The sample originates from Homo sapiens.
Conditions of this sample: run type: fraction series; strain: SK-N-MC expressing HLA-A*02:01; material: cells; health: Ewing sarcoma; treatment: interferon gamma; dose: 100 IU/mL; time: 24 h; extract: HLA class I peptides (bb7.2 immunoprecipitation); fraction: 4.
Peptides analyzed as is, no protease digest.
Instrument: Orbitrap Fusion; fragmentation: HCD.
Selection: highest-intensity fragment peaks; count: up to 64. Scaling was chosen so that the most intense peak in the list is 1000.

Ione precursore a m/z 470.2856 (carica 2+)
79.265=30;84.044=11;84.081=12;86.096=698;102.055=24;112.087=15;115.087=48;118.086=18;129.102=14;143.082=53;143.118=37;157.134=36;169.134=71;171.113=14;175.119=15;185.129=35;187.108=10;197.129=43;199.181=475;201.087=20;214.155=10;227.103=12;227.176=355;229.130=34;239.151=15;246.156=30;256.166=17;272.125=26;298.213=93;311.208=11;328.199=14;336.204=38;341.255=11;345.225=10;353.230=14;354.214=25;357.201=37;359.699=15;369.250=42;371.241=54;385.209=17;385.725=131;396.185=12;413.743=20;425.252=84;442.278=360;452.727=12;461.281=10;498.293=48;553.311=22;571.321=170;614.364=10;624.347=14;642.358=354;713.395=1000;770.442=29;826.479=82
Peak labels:
- y(2) +RA, 246.156
- y(3) +V, 345.225
- y(4) +P, 442.278
- y(5) +E, 571.321
- y(6) +A, 642.358
- y(7) +A, 713.395
- y(7)^2+, 357.201
- y(8) +L, 826.479
- y(8)^2+, 413.743
- b(2) +LL, 227.176
- b(3) +A, 298.213
- b(4) +A, 369.250
- b(5) +E, 498.293
- y(2)-NH3, 229.130
- y(3)-NH3, 328.199
- y(4)-NH3, 425.252
- y(5)-H2O, 553.311
- y(6)-H2O, 624.347
- a(2), 199.181
- a(4), 341.255
- p-H2O^2+, 461.281
- internal AA-CO, 115.087
- internal AA, 143.082
- internal LA-CO, 157.134
- internal PV-CO, 169.134
- internal LA, 185.129
- internal PV, 197.129
- internal AE, 201.087
- internal EP, 227.103
- internal LAA, 256.166
- internal AAE, 272.125
- internal PVR, 353.230
- internal LAAE, 385.209
- immonium E-H2O, 84.044
- immonium L/I, 86.096
- immonium E, 102.055
- immonium R-NH3, 112.087
Matches:
* LLAAEPVRA | 0.99
PTMs: none
Monoisotopic mass: 938.5549 Da
Precursor mass error: +1.8 ppm
Matched intensity: 90%
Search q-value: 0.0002
Protein's organism: Homo sapiens